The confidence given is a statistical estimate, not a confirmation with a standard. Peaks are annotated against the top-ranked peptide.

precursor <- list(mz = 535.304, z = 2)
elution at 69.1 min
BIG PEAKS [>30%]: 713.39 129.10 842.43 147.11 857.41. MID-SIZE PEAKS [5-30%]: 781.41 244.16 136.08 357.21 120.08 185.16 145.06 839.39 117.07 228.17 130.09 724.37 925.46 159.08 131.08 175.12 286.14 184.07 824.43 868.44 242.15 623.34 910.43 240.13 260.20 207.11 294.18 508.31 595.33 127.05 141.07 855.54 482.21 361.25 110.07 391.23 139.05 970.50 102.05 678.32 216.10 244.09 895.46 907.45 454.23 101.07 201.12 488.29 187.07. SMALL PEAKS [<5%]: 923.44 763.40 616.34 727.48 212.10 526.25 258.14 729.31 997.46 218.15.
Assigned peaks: 175.12 (y1), 488.29 (y4), 616.34 (y5), 713.39 (y6), 842.43 (y7), 228.17 (b2), 357.21 (b3), 824.43 (y7-H2O), 101.07 (imm. Q), 102.05 (imm. E)
Peptide: VKEPQAIER
Estimated probability: 99%
Modifications: none; Elemental formula: C46H80N14O15; Theoretical neutral mass: 1068.5928 Da; Matched intensity: 25%; From protein: Alanine dehydrogenase (VC_1905, Q9KQU3); Order not fixed by the main ion series: V1-K2, A6-E8

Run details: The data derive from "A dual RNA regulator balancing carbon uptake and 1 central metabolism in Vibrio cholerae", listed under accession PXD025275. Taxonomy: Vibrio cholerae O1 biovar El Tor str. N16961. Sample conditions: material: cell lysate immunoprecipitate; genotype: wild type with empty vector control; treatment: anti-FLAG pull-down; medium: LB; time: mid-log phase. enzyme=trypsin. The instrument in this experiment was Q Exactive Plus; ions were fragmented by HCD.